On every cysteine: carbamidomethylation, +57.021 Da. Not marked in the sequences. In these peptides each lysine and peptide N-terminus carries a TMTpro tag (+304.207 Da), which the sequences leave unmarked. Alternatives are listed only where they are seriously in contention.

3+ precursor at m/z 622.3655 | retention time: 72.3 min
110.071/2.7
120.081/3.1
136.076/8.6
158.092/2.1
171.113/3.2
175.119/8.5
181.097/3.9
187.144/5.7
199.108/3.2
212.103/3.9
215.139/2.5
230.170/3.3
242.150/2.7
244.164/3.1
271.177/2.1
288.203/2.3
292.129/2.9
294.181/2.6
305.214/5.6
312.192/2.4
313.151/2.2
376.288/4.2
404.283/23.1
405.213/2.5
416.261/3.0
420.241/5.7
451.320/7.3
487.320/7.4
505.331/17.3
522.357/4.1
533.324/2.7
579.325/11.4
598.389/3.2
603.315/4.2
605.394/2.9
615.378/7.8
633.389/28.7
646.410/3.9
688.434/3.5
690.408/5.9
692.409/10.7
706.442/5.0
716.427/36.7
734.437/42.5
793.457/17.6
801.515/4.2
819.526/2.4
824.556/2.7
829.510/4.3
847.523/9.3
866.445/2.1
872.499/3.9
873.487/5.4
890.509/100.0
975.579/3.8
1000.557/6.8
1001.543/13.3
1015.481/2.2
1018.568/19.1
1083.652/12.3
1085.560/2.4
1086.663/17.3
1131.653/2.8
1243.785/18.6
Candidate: VTQTLQPTLYQIR, 0.99
Modified residues: only the fixed ones; Elemental formula: C78[13C]7H142N20[15N]2O24; Theoretical neutral mass: 1864.0743 Da; Mass error: +0.2 ppm; Protein match: Protein flightless-1 homolog (Flii, Q5RKI5); Observed mass: 1864.075 Da
Annotated peaks:
110.071/2.7 ?
120.081/3.1 ?
136.076/8.6 immonium Y
158.092/2.1 y1-NH3+
171.113/3.2 int PT-CO
175.119/8.5 y1+
181.097/3.9 int PT-H2O
187.144/5.7 int TL-CO
199.108/3.2 int PT
212.103/3.9 ?
215.139/2.5 int TL
230.170/3.3 ?
242.150/2.7 int LQ
244.164/3.1 ?
271.177/2.1 y2-NH3+
288.203/2.3 y2+
292.129/2.9 int YQ
294.181/2.6 int PTL-H2O
305.214/5.6 intact tag
312.192/2.4 int PTL
313.151/2.2 ?
376.288/4.2 a1+
404.283/23.1 b1+
405.213/2.5 int LYQ
416.261/3.0 y3+
420.241/5.7 ?
451.320/7.3 ?
487.320/7.4 b2-H2O+
505.331/17.3 b2+
522.357/4.1 ?
533.324/2.7 ?
579.325/11.4 y4+
598.389/3.2 ?
603.315/4.2 int PTLYQ
605.394/2.9 a3+
615.378/7.8 b3-H2O+
633.389/28.7 b3+
646.410/3.9 ?
688.434/3.5 ?
690.408/5.9 ?
692.409/10.7 y5+
706.442/5.0 a4+
716.427/36.7 b4-H2O+
734.437/42.5 b4+
793.457/17.6 y6+
801.515/4.2 ?
819.526/2.4 a5+
824.556/2.7 ?
829.510/4.3 b5-H2O+
847.523/9.3 b5+
866.445/2.1 ?
872.499/3.9 y7-H2O+
873.487/5.4 y7-NH3+
890.509/100.0 y7+
975.579/3.8 b6+
1000.557/6.8 y8-H2O+
1001.543/13.3 y8-NH3+
1015.481/2.2 ?
1018.568/19.1 y8+
1083.652/12.3 ?
1085.560/2.4 ?
1086.663/17.3 ?
1131.653/2.8 y9+
1243.785/18.6 ?

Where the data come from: Taxon: Rattus norvegicus. Experimental condition: material: hippocampus; time: aged (70 weeks old at start); tmt mix: ethanol gavage and water gavage rats; fraction: 12. The digest was prepared with trypsin. MS used: Q Exactive HF.